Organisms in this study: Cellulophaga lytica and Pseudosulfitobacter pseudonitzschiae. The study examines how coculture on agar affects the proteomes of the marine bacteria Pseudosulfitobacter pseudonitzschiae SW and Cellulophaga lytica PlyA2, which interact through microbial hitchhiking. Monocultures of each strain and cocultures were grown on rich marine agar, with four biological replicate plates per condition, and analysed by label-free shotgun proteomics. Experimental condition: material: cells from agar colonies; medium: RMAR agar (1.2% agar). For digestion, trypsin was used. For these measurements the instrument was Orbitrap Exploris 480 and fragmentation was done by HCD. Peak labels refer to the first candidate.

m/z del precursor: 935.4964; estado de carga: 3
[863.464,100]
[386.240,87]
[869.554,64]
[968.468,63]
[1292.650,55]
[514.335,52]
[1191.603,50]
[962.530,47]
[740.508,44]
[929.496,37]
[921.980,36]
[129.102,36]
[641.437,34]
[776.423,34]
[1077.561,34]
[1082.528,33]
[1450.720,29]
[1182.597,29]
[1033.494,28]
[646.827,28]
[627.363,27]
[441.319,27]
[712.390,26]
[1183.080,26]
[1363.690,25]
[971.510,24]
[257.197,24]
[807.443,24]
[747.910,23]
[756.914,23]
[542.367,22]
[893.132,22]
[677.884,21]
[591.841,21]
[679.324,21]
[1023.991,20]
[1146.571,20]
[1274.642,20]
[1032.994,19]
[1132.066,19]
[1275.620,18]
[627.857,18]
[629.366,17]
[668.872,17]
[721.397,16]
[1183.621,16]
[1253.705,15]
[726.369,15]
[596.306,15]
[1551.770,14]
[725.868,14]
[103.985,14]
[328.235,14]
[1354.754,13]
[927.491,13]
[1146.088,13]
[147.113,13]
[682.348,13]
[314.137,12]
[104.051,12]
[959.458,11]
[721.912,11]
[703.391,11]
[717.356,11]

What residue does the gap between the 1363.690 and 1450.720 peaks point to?
Gap of 87.030 observed, consistent with residue mass 87.032 for serine (S).

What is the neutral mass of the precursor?
Evaluating 3 × (m/z − 1.00728) gives 2803.467 Da.

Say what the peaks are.
147.113: y1+ +K | 386.240: y4+ +PAA | 514.335: y5+ +K | 629.366: y6+ +D | 776.423: y7+ +F | 863.464: y8+ +S | 962.530: y9+ +V | 1077.561: y10+ +D | 1191.603: y11+ +N | 596.306: y11++ | 1292.650: y12+ +T | 646.827: y12++ | 1363.690: y13+ +A | 682.348: y13++ | 1450.720: y14+ +S | 725.868: y14++ | 1551.770: y15+ +T | 968.468: y19++ | 1032.994: y20++ +E | 1082.528: y21++ +V | 1132.066: y22++ +V | 1182.597: y23++ +T | 1274.642: y25++ +AL | 257.197: b2+ +KK | 129.102: b2++ | 328.235: b3+ +A | 441.319: b4+ +L | 542.367: b5+ +T | 641.437: b6+ +V | 740.508: b7+ +V | 869.554: b8+ +E | 591.841: b11++ +PTD | 1253.705: b12+ +A | 627.363: b12++ | 1354.754: b13+ +T | 677.884: b13++ | 721.397: b14++ +S | 756.914: b15++ +A | 807.443: b16++ +T | 921.980: b18++ +ND | 971.510: b19++ +V | 1146.088: b22++ +SFD | 1275.620: y12-NH3+ | 717.356: y14-NH3++ | 959.458: y19-H2O++ | 1023.991: y20-H2O++ | 668.872: b13-H2O++ | 712.390: b14-H2O++ | 747.910: b15-H2O++ | 929.496: prec-H2O+++ | 314.137: int. PTD | 726.369: y14++ isotope | 1033.494: y20++ isotope

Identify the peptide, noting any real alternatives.
KKALTVVEPTDATSATNDVSFDKPAAK (near certain, 99%)